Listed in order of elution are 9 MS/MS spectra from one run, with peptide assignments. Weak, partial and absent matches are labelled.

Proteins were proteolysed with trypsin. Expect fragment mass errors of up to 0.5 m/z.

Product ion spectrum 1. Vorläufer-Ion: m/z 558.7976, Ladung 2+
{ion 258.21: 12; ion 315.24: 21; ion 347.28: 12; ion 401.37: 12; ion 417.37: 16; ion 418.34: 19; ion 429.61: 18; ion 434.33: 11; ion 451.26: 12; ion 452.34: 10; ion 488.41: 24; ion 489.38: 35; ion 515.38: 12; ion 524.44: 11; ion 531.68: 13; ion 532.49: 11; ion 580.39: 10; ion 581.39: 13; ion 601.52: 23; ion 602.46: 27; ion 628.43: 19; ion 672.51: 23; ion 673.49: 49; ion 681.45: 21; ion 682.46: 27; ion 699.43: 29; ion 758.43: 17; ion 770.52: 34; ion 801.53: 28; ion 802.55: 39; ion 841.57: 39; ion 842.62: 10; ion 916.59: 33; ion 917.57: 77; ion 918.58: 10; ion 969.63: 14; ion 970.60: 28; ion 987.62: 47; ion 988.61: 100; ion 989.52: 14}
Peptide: KADEALAAAQ[+0.9840]K
P(correct): 98%
Theoretical neutral mass: 1115.5823 Da; Mass error: -1.4 ppm; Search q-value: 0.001
Ions assigned: y2-H2O or b5++ at 258.21, b3 at 315.24, y3 at 347.28, y4 at 418.34, y5 at 489.38, b5 at 515.38, y6 at 602.46, b6 at 628.43, y7 at 673.49, b7-H2O at 681.45, b7-NH3 at 682.46, b7 at 699.43, b8 at 770.52, y8 at 802.55, b9 at 841.57, b9 M+1 at 842.62, y9 at 917.57, y9 M+1 at 918.58, b10 at 970.60, y10 at 988.61, y10 M+1 at 989.52

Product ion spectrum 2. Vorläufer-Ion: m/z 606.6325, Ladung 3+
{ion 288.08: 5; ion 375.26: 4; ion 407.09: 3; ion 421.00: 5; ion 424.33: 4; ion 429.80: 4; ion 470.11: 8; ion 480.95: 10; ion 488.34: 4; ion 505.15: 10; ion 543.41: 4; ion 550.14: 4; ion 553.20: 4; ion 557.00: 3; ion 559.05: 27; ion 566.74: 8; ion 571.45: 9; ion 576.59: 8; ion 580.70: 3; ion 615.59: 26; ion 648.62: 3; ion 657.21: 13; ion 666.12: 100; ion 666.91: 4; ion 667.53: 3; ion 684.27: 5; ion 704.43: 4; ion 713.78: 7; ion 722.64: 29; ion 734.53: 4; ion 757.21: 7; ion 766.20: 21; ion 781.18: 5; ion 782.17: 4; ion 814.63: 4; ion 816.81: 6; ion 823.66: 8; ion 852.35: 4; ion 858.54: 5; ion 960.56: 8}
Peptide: N[+0.9840]GDSLTLRPEGTAAC[+57.0215]VR
P(correct): 95%
Theoretical neutral mass: 1816.8738 Da; Mass error: +1.0 ppm; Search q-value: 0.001
Ions assigned: b3 at 288.08, b4 at 375.26, b8++ at 429.80, y9++ at 480.95, y4 at 505.15, y10++ at 559.05, b11++ or b6-H2O at 571.45, y11++ at 615.59, y12-H2O++ or b13++ at 657.21, y12++ at 666.12, y13++ at 722.64, y7 at 734.53, y14++ at 766.20, y15++ at 823.66, b8 at 858.54, y9 at 960.56

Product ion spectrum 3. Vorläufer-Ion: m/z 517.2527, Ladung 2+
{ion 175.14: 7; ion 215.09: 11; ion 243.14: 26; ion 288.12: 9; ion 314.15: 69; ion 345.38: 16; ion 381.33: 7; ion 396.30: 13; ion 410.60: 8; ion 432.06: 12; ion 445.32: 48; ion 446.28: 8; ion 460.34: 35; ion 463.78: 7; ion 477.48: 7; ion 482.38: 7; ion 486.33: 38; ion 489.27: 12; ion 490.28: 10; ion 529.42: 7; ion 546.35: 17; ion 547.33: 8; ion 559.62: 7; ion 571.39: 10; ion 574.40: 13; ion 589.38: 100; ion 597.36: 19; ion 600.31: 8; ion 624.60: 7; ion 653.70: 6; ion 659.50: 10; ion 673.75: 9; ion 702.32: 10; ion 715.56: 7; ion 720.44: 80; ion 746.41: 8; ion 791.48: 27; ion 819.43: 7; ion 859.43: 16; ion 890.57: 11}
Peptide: [+27.9949]-TIAMEDGLR
P(correct): 90%
Theoretical neutral mass: 1032.4910 Da; Mass error: -0.1 ppm; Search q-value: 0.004
Ions assigned: y1 at 175.14, a2 at 215.09, b2 at 243.14, b3 at 314.15, y3 at 345.38, y7++ at 396.30, b4 at 445.32, b4 M+1 at 446.28, y4 at 460.34, a5 at 546.35, y5-H2O at 571.39, b5 at 574.40, y5 at 589.38, y6-H2O at 702.32, y6 at 720.44, b7 at 746.41, y7 at 791.48, b8 at 859.43

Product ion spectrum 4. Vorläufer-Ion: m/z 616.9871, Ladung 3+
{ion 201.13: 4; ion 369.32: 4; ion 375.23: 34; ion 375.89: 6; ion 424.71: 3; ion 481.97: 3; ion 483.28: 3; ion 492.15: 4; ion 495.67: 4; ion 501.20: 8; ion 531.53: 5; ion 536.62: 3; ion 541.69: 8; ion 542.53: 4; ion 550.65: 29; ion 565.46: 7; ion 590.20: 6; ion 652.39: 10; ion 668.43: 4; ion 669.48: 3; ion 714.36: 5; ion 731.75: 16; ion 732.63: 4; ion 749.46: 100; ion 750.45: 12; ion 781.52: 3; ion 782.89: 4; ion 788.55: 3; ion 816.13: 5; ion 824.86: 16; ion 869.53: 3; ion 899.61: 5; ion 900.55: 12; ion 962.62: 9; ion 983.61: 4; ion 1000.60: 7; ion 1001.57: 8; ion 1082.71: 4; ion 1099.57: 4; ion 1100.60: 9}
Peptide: SISVN[+0.9840]GQTVNVPSYQVR
P(correct): 60%
Alternatives: SISVNGQ[+0.9840]TVNVPSYQVR 25%; SISVNGQTVN[+0.9840]VPSYQVR 10%
The peaks do not settle the modification site.
Ions assigned (best match): b2 at 201.13, b4-H2O at 369.32, y6++ at 375.23, y8++ at 481.97, b10++ at 501.20, y9++ at 531.53, b11++ at 550.65, y4 at 565.46, y5 at 652.39, y13++ at 731.75, y6 at 749.46, y6 M+1 at 750.45, y14++ at 781.52, y15++ at 824.86, b9-H2O at 869.53, y8 at 962.62, b10-H2O at 983.61, b10 at 1001.57, b11 at 1100.60

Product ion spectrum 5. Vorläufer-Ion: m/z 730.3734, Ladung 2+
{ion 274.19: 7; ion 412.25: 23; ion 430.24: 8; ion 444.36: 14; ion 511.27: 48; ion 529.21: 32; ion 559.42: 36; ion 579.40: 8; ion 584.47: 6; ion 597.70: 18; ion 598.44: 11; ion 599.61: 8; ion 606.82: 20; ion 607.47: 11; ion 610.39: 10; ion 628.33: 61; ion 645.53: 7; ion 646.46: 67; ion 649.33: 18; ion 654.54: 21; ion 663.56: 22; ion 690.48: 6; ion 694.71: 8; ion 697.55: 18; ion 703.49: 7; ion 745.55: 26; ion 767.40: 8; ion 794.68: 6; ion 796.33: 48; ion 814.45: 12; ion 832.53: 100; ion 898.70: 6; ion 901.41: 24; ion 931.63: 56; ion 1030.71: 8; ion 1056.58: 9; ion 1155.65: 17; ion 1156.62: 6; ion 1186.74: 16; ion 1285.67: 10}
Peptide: [+27.9949]-NEGTVVSVSDGIVR
P(correct): 85%
Theoretical neutral mass: 1458.7314 Da; Mass error: +0.6 ppm; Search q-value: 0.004
Ions assigned: y2 at 274.19, b4-H2O at 412.25, b4 at 430.24, y4 at 444.36, b5-H2O at 511.27, b5 at 529.21, y5 at 559.42, b6-H2O at 610.39, b6 at 628.33, y6 at 646.46, y7 at 745.55, b8 at 814.45, y8 at 832.53, b9 at 901.41, y9 at 931.63, y10 at 1030.71, b11-NH3 at 1056.58, b12 at 1186.74, b13 at 1285.67

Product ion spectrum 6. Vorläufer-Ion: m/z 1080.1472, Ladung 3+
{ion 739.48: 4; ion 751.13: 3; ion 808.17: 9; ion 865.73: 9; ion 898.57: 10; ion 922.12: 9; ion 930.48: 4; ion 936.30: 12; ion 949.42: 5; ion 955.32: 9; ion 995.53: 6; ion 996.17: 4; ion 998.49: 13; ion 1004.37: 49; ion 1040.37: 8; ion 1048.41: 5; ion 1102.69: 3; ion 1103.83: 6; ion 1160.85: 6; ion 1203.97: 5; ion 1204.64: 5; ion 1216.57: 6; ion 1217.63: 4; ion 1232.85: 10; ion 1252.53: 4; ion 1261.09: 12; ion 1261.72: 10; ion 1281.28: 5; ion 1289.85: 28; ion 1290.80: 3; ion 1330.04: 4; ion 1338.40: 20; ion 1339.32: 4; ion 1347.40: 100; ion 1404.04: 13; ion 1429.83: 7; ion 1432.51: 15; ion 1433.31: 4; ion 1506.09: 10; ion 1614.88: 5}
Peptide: VEFGLN[+0.9840]GGGSNTDFIDNAGGVDC[+57.0215]SDHEVNIK
P(correct): 65%
Alternatives: VEFGLNGGGSN[+0.9840]TDFIDNAGGVDC[+57.0215]SDHEVNIK 15%; VEFGLNGGGSNTDFIDN[+0.9840]AGGVDC[+57.0215]SDHEVNIK 10%
The peaks do not settle the modification site.
Ions assigned (best match): y6 at 739.48, y14++ at 751.13, y15++ at 808.17, y16++ at 865.73, y26+++ at 898.57, y17++ at 922.12, y27+++ at 936.30, y28+++ at 955.32, y18++ at 995.53, y29-H2O+++ at 998.49, y29+++ at 1004.37, y20++ at 1103.83, y21++ at 1160.85, y10 at 1216.57, y10 M+1 at 1217.63, y23++ at 1232.85, y24++ at 1261.09, y25++ at 1289.85, y26-H2O++ at 1338.40, y26++ at 1347.40, y27++ at 1404.04, y13 at 1429.83, y28++ at 1432.51, y29++ at 1506.09, y15 at 1614.88

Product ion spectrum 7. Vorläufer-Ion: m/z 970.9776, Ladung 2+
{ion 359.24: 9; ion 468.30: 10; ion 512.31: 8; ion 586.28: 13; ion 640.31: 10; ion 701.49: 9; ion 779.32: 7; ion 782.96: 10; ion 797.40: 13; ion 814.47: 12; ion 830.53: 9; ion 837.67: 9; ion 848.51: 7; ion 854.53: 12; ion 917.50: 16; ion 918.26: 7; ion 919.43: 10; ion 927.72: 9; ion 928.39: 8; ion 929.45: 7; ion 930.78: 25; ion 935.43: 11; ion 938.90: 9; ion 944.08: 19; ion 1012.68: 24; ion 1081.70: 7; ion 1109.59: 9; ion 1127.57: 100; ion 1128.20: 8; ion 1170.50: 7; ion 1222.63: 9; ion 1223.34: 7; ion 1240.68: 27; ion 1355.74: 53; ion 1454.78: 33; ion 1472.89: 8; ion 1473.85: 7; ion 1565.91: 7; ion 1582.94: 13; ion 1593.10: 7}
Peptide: NMIQVDLN[+0.9840]GTTLQYAMK
P(correct): 99%
Theoretical neutral mass: 1939.9383 Da; Mass error: +1.2 ppm; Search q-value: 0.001
Ions assigned: b3 at 359.24, y4 at 512.31, b5 at 586.28, y5 at 640.31, b6 at 701.49, y14-H2O++ at 782.96, b7-NH3 at 797.40, b7 at 814.47, y15++ at 848.51, y7 at 854.53, b8 at 929.45, y9 at 1012.68, y10-H2O at 1109.59, y10 at 1127.57, b11-H2O at 1170.50, y11-H2O at 1222.63, y11 at 1240.68, y12 at 1355.74, y13 at 1454.78, y14-NH3 at 1565.91, y14 at 1582.94

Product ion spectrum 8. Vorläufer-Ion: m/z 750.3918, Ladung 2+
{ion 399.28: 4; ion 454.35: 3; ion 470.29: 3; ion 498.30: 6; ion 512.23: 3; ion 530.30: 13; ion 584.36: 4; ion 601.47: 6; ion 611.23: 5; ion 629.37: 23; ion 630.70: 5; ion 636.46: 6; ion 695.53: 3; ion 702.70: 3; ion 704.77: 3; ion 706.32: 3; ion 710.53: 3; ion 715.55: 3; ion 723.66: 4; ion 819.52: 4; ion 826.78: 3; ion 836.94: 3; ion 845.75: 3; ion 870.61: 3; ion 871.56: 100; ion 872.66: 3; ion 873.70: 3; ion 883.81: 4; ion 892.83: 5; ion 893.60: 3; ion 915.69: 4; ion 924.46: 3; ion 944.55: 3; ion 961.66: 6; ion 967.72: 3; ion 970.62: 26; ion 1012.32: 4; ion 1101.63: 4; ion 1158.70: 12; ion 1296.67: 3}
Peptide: DLLGMVPDQN[+0.9840]IVGK
P(correct): 80%
Alternatives: DLLGMVPDQ[+0.9840]NIVGK 5%
The peaks do not settle the modification site.
Ions assigned (best match): b5-H2O at 512.23, b5 at 530.30, a6 at 601.47, b6 at 629.37, y12++ at 636.46, y8 at 871.56, y8 M+1 at 872.66, y9 at 970.62, y10 at 1101.63, y11 at 1158.70, b12 at 1296.67

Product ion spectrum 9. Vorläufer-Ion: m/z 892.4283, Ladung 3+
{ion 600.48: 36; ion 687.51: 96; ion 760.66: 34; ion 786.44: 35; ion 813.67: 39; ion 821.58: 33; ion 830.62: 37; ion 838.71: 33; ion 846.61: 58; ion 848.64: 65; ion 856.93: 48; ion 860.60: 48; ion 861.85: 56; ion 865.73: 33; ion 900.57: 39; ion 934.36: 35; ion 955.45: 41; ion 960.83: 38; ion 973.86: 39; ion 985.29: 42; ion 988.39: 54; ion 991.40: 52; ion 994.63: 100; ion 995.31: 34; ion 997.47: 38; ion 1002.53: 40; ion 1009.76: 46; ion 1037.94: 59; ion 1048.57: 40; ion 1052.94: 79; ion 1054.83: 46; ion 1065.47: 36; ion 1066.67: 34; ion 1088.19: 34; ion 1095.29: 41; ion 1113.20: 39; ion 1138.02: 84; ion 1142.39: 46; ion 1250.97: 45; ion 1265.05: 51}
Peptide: ELDGATIC[+57.0215]IQAGTTTELNVSDYFR isolated at M+1
P(correct): 90%
Theoretical neutral mass: 2673.2592 Da; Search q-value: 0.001
Ions assigned: y4 at 600.48, y5 at 687.51, y6 at 786.44, b8 at 860.60, y7 at 900.57, y17++ at 988.39, b19++ at 994.63, y19++ at 1095.29, b23++ at 1250.97